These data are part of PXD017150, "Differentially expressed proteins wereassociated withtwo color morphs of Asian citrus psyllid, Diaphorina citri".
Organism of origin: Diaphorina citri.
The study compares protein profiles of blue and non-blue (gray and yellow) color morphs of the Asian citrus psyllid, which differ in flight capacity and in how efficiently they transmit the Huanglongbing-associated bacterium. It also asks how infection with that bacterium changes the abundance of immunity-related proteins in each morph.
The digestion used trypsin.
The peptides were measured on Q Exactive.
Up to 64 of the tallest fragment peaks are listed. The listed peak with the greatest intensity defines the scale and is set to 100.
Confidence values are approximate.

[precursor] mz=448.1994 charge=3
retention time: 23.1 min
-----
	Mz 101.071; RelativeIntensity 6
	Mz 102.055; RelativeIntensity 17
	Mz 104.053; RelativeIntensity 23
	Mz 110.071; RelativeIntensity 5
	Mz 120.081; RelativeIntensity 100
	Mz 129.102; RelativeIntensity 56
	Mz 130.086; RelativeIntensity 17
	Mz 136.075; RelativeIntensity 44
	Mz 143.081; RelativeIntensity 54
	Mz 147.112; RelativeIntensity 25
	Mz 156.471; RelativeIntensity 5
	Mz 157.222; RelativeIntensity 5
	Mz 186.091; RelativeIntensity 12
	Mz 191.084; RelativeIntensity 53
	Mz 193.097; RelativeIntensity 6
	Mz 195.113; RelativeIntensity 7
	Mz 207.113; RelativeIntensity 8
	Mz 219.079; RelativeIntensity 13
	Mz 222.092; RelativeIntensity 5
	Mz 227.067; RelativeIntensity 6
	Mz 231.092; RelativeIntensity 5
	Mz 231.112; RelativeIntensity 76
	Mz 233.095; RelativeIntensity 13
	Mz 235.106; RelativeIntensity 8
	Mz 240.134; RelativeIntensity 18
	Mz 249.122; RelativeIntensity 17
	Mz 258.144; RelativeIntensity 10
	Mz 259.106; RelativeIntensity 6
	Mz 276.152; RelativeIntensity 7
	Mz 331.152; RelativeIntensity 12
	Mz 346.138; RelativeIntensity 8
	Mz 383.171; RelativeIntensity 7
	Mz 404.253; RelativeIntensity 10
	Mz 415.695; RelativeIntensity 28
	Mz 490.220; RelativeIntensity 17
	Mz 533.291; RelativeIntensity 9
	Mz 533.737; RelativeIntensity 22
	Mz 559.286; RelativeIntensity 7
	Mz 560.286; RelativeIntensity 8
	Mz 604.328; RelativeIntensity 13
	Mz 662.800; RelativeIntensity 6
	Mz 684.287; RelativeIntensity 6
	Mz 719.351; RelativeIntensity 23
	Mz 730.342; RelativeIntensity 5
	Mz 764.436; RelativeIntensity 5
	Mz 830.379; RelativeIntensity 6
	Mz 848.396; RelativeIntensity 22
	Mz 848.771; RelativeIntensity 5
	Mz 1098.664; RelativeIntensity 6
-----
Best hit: EFSMEDAEKEK
ID confidence: 99%
PTMs: none; Intensity explained: 61%; Cleavages seen: 9 of 10; Taxon: Diaphorina citri; Order not shown by the fragments: E1-F2
Fragment assignments: y1 at 147.11, y2 at 276.15, y3 at 404.25, y4 at 533.29, y5 at 604.33, y6 at 719.35, y7 at 848.40, y8++ at 490.22, y9++ at 533.74, y1-H2O at 129.10, y1-NH3 at 130.09, y2-H2O at 258.14, y7-H2O at 830.38, y7-H2O++ at 415.70, b2-H2O at 259.11, b3-H2O at 346.14, a1 at 102.06, a2 at 249.12, int. SM-CO at 191.08, int. FS-CO at 207.11, int. SM at 219.08, int. FS at 235.11, imm M at 104.05, imm F at 120.08